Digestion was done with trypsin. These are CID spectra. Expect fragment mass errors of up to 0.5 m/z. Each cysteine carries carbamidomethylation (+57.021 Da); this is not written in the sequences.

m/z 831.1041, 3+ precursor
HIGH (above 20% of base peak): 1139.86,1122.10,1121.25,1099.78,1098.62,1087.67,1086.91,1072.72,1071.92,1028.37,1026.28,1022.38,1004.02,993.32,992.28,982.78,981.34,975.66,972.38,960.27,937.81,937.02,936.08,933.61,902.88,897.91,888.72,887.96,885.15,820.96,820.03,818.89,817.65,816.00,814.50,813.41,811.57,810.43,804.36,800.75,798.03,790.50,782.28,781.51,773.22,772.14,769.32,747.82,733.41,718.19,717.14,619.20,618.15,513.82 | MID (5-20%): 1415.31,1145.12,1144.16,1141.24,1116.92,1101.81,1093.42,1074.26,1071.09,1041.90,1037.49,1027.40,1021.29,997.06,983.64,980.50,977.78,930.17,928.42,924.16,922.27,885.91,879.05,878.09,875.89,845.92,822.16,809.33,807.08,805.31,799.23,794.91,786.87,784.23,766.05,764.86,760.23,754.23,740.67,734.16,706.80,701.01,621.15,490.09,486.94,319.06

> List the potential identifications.
SYVSAITDELRDDPLVVSVLDGK
Reliability: 0.99
Competing matches: none found

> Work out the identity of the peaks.
319.06 is y3 | 490.09 is b5-H2O | 513.82 is y10^2 | 618.15 is y6 | 619.20 is y6 iso1 | 621.15 is b6 | 706.80 is y13^2 | 717.14 is y7 | 718.19 is y7 iso1 | 733.41 is b13^2 | 747.82 is y21^3 | 782.28 is b14^2 | 885.15 is y16^2 | 887.96 is b16^2 | 936.08 is y17^2 | 937.81 is b17^2 | 981.34 is b18^2 | 992.28 is y18^2 | 1026.28 is y10 | 1027.40 is y10 iso1 | 1071.92 is y20^2 | 1086.91 is b20^2 | 1121.25 is y21^2 | 1141.24 is y11

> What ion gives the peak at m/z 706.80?
The annotation at m/z 706.80 is y13^2, which stands for the last 13 residues (RDDPLVVSVLDGK), charge 2+.